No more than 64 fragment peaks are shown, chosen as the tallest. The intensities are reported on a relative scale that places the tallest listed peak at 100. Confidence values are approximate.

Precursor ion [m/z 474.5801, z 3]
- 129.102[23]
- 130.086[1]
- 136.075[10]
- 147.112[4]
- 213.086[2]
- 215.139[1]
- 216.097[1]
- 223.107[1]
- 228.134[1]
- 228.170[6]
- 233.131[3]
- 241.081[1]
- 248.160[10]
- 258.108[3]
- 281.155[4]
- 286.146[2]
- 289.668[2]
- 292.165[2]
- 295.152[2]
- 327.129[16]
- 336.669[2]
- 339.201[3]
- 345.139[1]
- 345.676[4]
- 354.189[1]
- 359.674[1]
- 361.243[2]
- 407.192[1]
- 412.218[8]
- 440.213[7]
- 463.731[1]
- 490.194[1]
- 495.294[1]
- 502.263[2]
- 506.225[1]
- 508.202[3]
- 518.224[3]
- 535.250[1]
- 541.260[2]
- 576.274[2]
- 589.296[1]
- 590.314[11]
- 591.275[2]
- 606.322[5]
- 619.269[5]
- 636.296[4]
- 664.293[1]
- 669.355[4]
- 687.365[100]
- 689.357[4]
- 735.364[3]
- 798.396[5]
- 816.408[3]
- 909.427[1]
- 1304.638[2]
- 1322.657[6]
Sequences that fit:
1. VKYSQEPDNITK: 99%
Molecular formula: C62H100N16O22
Calculated monoisotopic mass: 1420.7198 Da
Backbone bonds with an ion: 8 of 11
Observed mass: 1420.718 Da
Peak identities: y(1)+ 147.112 | y(2)+ 248.160 | y(3)+ 361.243 | y(5)+ 590.314 | y(6)+ 687.365 | y(7)+ 816.408 | y(11)+ 1322.657 | b(2)+ 228.170 | b(5)+ 606.322 | b(6)+ 735.364 | y(1)-H2O+ 129.102 | y(1)-NH3+ 130.086 | y(6)-H2O+ 669.355 | y(7)-H2O+ 798.396 | y(8)-H2O++ 463.731 | y(11)-H2O+ 1304.638 | b(5)-NH3+ 589.296 | b(5)-NH3++ 295.152 | b(6)-NH3++ 359.674 | internal PD 213.086 | internal IT 215.139 | internal SQ 216.097 | internal NI 228.134 | internal QE 258.108 | internal KY 292.165 | internal PDN 327.129 | internal SQE 345.139 | internal PDNI 440.213 | internal YSQE 508.202 | internal PDNIT 541.260 | immonium Y 136.075

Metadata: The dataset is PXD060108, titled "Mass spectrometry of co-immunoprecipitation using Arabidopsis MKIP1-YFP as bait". Material from Arabidopsis thaliana was analysed. Sample conditions: strain: Col-0; extract: anti-YFP co-immunoprecipitate. The peptides result from digestion with trypsin. Instrument for these spectra: Q Exactive. Note that fragments of known charge are reported as if singly charged.